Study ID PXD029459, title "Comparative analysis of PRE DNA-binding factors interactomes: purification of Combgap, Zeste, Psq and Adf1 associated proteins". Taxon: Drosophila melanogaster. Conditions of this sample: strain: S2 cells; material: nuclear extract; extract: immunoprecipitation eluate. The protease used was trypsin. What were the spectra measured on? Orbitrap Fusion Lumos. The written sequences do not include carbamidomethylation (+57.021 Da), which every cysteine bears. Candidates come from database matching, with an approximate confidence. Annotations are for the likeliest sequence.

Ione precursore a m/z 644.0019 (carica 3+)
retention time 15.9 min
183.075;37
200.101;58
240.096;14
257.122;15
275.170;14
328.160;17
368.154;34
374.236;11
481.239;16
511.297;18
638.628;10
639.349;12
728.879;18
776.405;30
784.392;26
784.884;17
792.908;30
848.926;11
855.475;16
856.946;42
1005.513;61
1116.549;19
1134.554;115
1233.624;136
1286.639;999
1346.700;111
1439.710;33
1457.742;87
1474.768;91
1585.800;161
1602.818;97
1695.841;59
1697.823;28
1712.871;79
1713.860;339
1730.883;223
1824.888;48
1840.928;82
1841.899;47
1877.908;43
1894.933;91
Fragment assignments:
* 183.075 = b2-NH3
* 200.101 = b2
* 257.122 = int. QQ
* 275.170 = y2
* 328.160 = b3
* 374.236 = y3
* 511.297 = y4
* 639.349 = y5
* 728.879 = y12-H2O^2
* 776.405 = y6
* 792.908 = y13-H2O^2
* 856.946 = y14-H2O^2
* 1005.513 = y8
* 1116.549 = y9-H2O
* 1134.554 = y9
* 1233.624 = y10
* 1346.700 = y11
* 1457.742 = y12-NH3
* 1474.768 = y12
* 1585.800 = y13-NH3
* 1602.818 = y13
* 1712.871 = y14-H2O
* 1713.860 = y14-NH3
* 1730.883 = y14
* 1840.928 = y15-H2O
* 1841.899 = y15-NH3
Proposed sequence: AQQQQLVETQHQHVQK, probability 99%
Mods: none
Precursor mass error: +1.1 ppm
Intensity explained: 57%
Bonds covered: 12 of 15
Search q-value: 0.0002
Source protein: Ataxin-2 homolog (Atx2, Q8SWR8)
Protein positions: 703-718
Precursor neutral mass: 1928.984 Da
Stretches of unproven order: A1-Q2, T9-Q10, Q15-K16